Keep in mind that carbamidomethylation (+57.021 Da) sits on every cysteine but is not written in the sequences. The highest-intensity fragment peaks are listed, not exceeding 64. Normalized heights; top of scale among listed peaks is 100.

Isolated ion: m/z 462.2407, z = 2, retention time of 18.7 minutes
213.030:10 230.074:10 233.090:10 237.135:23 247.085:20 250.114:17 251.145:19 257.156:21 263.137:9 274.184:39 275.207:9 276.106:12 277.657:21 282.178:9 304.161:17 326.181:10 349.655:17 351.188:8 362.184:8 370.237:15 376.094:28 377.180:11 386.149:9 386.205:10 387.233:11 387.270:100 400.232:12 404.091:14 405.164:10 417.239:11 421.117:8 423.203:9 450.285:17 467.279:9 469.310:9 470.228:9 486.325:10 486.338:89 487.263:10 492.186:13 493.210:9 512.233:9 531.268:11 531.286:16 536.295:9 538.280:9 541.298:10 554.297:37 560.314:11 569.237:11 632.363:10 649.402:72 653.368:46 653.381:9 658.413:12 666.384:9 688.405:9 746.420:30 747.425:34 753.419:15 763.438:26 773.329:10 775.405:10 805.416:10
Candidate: CNYVLVR
Probability: 0.99
Mods: only the fixed ones | Elemental formula: C40H66N12O11S | Theoretical neutral mass: 922.4695 Da | Mass error: -2.8 ppm | Explained intensity: 38% | Backbone bonds with an ion: 5 of 6 | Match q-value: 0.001 | Species: Mus musculus
Labelled peaks:
213.030 10 unassigned
230.074 10 unassigned
233.090 10 unassigned
237.135 23 unassigned
247.085 20 a2
250.114 17 unassigned
251.145 19 unassigned
257.156 21 y2-NH3
263.137 9 unassigned
274.184 39 y2
275.207 9 unassigned
276.106 12 unassigned
277.657 21 unassigned
282.178 9 unassigned
304.161 17 unassigned
326.181 10 unassigned
349.655 17 unassigned
351.188 8 unassigned
362.184 8 unassigned
370.237 15 unassigned
376.094 28 unassigned
377.180 11 int. NYV
386.149 9 unassigned
386.205 10 unassigned
387.233 11 unassigned
387.270 100 y3
400.232 12 unassigned
404.091 14 unassigned
405.164 10 unassigned
417.239 11 unassigned
421.117 8 b3-NH3
423.203 9 unassigned
450.285 17 unassigned
467.279 9 unassigned
469.310 9 y4-NH3
470.228 9 unassigned
486.325 10 unassigned
486.338 89 y4
487.263 10 unassigned
492.186 13 unassigned
493.210 9 unassigned
512.233 9 unassigned
531.268 11 unassigned
531.286 16 unassigned
536.295 9 unassigned
538.280 9 unassigned
541.298 10 unassigned
554.297 37 unassigned
560.314 11 unassigned
569.237 11 unassigned
632.363 10 unassigned
649.402 72 y5
653.368 46 unassigned
653.381 9 unassigned
658.413 12 unassigned
666.384 9 unassigned
688.405 9 unassigned
746.420 30 y6-NH3
747.425 34 unassigned
753.419 15 unassigned
763.438 26 y6
773.329 10 unassigned
775.405 10 unassigned
805.416 10 unassigned

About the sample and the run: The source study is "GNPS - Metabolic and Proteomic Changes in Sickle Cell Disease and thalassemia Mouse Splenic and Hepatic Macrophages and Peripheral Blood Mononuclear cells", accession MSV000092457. Sample source (organism): Mus musculus. Experimental condition: material: spleen macrophages; health: beta-thalassemia; genotype: Hbbth3/+ (heterozygous beta1/beta2 globin deletion). Digested with trypsin. Note that the instrument was timsTOF Pro 2.